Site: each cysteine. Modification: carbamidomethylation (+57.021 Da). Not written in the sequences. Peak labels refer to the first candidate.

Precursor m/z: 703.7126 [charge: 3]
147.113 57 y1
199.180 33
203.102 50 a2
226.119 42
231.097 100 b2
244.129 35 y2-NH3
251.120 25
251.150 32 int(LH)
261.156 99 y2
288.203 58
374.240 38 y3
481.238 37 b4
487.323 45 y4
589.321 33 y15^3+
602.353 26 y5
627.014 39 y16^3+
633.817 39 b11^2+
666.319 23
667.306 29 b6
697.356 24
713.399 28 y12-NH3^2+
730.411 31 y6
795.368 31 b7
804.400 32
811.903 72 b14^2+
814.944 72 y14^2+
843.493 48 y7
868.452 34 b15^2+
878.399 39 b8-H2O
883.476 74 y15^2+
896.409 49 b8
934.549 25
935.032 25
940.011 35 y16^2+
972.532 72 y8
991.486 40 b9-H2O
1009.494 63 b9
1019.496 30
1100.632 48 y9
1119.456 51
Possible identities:
1. TELHADQTIKEIQDILNK 99%
Modifications: none; Mass error: +2.2 ppm; Share of listed intensity explained: 79%; Backbone bonds with an ion: 15 of 17; Protein: Apolipophorins (100120378, A0A7M7G5E8); Species: Nasonia vitripennis; Observed mass: 2108.116 Da; Residues whose order the peaks leave open: T1-E2, A5-D6

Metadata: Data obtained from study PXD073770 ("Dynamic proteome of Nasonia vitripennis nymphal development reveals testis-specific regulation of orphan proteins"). Organism: Nasonia vitripennis. The digest was prepared with trypsin. Instrument used: Q Exactive HF.